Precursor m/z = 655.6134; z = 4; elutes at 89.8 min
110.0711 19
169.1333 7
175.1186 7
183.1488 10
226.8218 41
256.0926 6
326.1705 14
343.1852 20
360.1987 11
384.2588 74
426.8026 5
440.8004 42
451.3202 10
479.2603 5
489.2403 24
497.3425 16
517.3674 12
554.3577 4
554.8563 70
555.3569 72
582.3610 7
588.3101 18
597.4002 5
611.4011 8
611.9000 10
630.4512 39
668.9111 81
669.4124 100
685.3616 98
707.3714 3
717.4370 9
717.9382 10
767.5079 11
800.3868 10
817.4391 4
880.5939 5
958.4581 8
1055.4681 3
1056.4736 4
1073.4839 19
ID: (tmtpro)-VLLHLIDIDPIDGTDPVENAR, probability 99%
Modified residues: a TMTpro tag on the N-terminus
Calculated monoisotopic mass: 2618.4240 Da
Precursor mass error: +0.2 ppm
Intensity explained: 89%
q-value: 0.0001
What each peak is: 669.41 b9++ M+1, 685.36 y6+, 668.91 b9++, 384.26 b4++, 555.36 b7++ M+1, 554.86 b7++, 440.80 b5++, 630.45 b3+, 489.24 y4+, 343.19 y6++, 1073.48 y10+, 110.07 Imm-H, 588.31 y5+, 497.34 b6++, 326.17 internal IDP, 517.37 b2+, 360.20 y3+, 767.51 b4+, 611.90 b8++ M+1, 717.94 b10++ M+1, 800.39 y7+, 717.44 b10++, 611.40 b8++, 958.46 y9+, 175.12 y1+, 880.59 b5+, 479.26 internal HLID, 1055.47 y10-H2O+

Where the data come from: Proteins were digested with trypsin. Source instrument: Orbitrap Fusion Lumos.